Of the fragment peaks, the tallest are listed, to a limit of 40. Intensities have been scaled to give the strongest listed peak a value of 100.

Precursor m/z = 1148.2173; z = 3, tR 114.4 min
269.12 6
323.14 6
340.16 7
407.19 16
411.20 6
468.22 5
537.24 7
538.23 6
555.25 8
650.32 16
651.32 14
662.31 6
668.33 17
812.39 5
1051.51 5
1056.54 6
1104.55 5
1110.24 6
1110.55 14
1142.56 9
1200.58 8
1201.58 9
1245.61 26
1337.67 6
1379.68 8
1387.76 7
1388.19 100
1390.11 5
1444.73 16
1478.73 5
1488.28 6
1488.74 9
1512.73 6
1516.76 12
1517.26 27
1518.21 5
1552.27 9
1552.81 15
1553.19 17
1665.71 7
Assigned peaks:
y21++: 1245.61
y24++: 1388.19
y25++: 1444.73
y27++: 1516.76
y28++: 1552.27
b3: 269.12
b4: 340.16
b5: 411.20
b6: 468.22
b7: 555.25
b8: 668.33
y24-NH3++: 1379.68
b4-NH3: 323.14
b7-H2O: 537.24
b7-NH3: 538.23
b8-H2O: 650.32
b8-NH3: 651.32
parent-NH3+++: 1142.56
y27++ isotope: 1517.26
Suggested sequence: NPGAAGSLPSTPPSAEEEEDELYRQSLEIISR (about even, 60%); alternatively something else (about even, 40%)
Neutral mass: 3441.630 Da

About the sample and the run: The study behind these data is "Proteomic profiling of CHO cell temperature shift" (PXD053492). Sampled organism(s): Cricetulus griseus. Sample details: strain: CHO-K1 (monoclonal antibody producing); material: cells; medium: SFM-II; treatment: 37 °C (no shift). Enzymatic digestion was performed using trypsin. These are HCD spectra acquired on Orbitrap Eclipse.